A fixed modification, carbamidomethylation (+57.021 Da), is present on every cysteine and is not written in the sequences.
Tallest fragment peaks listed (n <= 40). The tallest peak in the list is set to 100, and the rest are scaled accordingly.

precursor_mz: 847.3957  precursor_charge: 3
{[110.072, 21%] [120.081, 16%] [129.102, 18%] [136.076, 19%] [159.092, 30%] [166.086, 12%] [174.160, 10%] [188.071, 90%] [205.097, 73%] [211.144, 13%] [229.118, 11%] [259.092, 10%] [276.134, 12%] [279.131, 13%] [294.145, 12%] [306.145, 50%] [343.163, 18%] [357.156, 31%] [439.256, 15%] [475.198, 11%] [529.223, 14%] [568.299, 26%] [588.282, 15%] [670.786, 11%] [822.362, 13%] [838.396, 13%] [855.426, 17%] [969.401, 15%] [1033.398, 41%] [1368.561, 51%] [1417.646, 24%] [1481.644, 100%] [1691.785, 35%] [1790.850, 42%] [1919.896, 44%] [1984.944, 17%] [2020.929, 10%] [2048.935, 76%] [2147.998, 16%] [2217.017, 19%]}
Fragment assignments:
y1 205.097
y2 306.145
b8 1033.398
b11 1368.561
b12 1481.644
b14 1691.785
b15 1790.850
b16 1919.896
b17 2048.935
b18 2147.998
b8-64 969.401
b12-64 1417.646
b17-64 1984.944
b19-18 2217.017
a17 2020.929
IP internal 211.144
VE internal 229.118
EE internal 259.092
PLVE internal 439.256
PLVEE internal 568.299
imm. H 110.072
imm. W 159.092
Sequence: M[+15.9949]QNERENDPTHIPLVEEVSTW
Posterior probability: 0.98
Intensity explained: 68%; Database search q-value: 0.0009; Peptide ends: one end was not made by the enzyme; Order not fixed by the main ion series: M1-D8, P9-H11, P13-L14

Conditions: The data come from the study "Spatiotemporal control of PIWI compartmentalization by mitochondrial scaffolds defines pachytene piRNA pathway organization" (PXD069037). Taxonomy: Mus musculus. The sample: material: testis; genotype: wild type; time: adult; extract: immunoprecipitate. Protein digestion was performed with trypsin. Data acquired on Q Exactive. Charge deconvolution was applied to those fragments whose charge was readable.